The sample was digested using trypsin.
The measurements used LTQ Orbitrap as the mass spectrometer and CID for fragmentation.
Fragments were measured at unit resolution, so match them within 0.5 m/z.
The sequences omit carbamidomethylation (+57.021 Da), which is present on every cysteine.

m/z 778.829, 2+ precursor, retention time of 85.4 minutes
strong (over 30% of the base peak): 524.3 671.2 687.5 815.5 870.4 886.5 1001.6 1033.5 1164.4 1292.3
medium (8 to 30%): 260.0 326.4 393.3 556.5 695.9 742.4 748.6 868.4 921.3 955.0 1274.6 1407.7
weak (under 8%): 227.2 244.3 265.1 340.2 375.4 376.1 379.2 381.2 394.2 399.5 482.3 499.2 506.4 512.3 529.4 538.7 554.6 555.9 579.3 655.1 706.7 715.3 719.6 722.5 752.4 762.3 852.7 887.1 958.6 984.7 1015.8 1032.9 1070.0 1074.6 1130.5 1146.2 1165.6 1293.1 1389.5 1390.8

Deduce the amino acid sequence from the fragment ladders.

The neutral mass of the precursor (m/z 778.829, 2+) is 1555.643 Da.

We read the y series from the C-terminus, starting from water plus a proton (19.018):
y2 265.1: +246.1 = a gap, perhaps D + M, or F + V, or M(+15.99) + V
y3 393.3: +128.2 = K/Q
y4 524.3: +131.0 = M
y5 671.2: +146.9 = F
y6 742.4: +71.2 = A
y7 870.4: +128.0 = K/Q
y8 1001.6: +131.2 = M
y9 1130.5: +128.9 = E
What remains between the final y ion and the whole peptide (MH+)? 426.2 = a gap that this step does not resolve

The b-ion series, read from the N-terminus, with a start of 1.007 (one proton):
b 556.5: +555.5 = a gap that this step does not resolve
b 687.5: +131.0 = M
b 815.5: +128.0 = K/Q
b 886.5: +71.0 = A
b 1033.5: +147.0 = F
b 1164.4: +130.9 = M
b 1407.7: +243.3 = a gap, perhaps D + K/Q, or E + N, or G + W, or R + S
The last b ion falls 130.9 short of MH+ minus water, which corresponds to M

From b 1407.7, y 265.1 and the neutral mass: 115.1 = D

From these steps alone: [426.2]EM(K/Q)AFM(K/Q)DM.

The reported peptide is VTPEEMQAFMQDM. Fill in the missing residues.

426.2 Da is VTPE, whose residues add up to 426.211.
Its calculated mass is 1555.636 Da, and the precursor gives 1555.643.

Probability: 99%
Peak assignments:
| m/z | ion |
|---|---|
| 265.1 | y2 |
| 393.3 | y3 |
| 394.2 | y3 13C |
| 399.5 | a4 |
| 524.3 | y4 |
| 556.5 | b5 |
| 671.2 | y5 |
| 687.5 | b6 |
| 742.4 | y6 |
| 815.5 | b7 |
| 868.4 | b8-H2O |
| 870.4 | y7 |
| 886.5 | b8 |
| 1001.6 | y8 |
| 1033.5 | b9 |
| 1130.5 | y9 |
| 1164.4 | b10 |
| 1165.6 | b10 13C |
| 1274.6 | b11-H2O |
| 1389.5 | b12-H2O |
| 1390.8 | b12-NH3 |
| 1407.7 | b12 |